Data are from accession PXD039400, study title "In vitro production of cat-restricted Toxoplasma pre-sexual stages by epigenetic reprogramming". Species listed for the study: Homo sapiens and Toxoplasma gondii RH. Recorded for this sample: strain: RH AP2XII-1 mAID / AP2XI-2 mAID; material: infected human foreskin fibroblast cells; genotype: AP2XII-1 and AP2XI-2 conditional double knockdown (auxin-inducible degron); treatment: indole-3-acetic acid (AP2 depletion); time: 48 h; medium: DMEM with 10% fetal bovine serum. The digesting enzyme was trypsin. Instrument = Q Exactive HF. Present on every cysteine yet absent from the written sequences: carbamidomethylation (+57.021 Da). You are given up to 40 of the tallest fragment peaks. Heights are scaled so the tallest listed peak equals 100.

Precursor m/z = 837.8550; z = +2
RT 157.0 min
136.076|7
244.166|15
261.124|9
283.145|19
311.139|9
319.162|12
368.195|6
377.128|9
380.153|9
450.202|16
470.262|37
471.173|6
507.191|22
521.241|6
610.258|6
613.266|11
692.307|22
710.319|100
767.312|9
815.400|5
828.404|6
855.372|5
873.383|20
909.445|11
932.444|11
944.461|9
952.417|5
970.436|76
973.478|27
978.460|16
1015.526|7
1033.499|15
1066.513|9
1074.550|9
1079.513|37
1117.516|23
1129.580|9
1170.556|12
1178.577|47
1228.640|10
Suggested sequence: YFCSFPYPYMN(+0.98)GK
Match confidence: fairly high
Modified residues: deamidation on N11
Molecular formula: C80H103N15O21S2
Monoisotopic mass: 1673.6894 Da
Mass error: +3.6 ppm
Intensity explained: 46%
Bond coverage: 8 of 12
Interpreted peaks: 136.08 imm(Y), 261.12 internal PY, 283.15 a2, 311.14 b2, 319.16 y3, 450.20 y4, 471.17 b3, 507.19 internal PYMN(+0.98), 521.24 internal PYPY, 613.27 y5, 710.32 y6, 767.31 internal PYPYMN(+0.98), 873.38 y7, 970.44 y8